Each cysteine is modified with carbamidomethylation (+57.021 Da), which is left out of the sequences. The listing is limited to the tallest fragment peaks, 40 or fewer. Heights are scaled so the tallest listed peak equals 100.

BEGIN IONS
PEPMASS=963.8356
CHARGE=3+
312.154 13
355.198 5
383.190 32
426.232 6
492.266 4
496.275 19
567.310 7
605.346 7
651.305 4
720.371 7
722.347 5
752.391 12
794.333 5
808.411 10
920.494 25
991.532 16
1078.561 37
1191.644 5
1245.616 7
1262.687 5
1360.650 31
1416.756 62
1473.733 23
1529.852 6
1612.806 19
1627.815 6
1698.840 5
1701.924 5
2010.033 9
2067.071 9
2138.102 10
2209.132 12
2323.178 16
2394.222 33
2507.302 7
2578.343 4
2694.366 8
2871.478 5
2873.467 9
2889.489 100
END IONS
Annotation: 492.27 = y4 | 605.35 = y5 | 720.37 = y6 | 920.49 = y8 | 991.53 = y9 | 1078.56 = y10 | 1191.64 = y11 | 1262.69 = y12 | 1416.76 = y14 | 1529.85 = y15 | 2010.03 = y19 | 2067.07 = y20 | 2138.10 = y21 | 2209.13 = y22 | 2323.18 = y23 | 2394.22 = y24 | 2507.30 = y25 | 2578.34 = y26 | 312.15 = b3 | 383.19 = b4 | 496.28 = b5 | 567.31 = b6 | 752.39 = b8 | 1245.62 = b13 | 1360.65 = b14 | 1473.73 = b15 | 1627.82 = b17 | 1698.84 = b18 | 355.20 = a4 | 2889.49 = precursor | 426.23 = internal-PGALS
Proposed sequence: (+26.02)-VADALANAAGHLDDLPGALSALSDLHAHK
Match confidence: probable, 85%
Alternatives: none

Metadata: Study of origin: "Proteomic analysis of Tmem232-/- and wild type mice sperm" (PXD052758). The sample derives from Mus musculus. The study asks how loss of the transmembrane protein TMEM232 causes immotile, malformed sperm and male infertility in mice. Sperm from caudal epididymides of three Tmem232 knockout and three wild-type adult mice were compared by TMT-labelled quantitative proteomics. The digesting enzyme was trypsin. The experiment used timsTOF Pro as its mass spectrometer. Note that fragments of known charge are reported as if singly charged.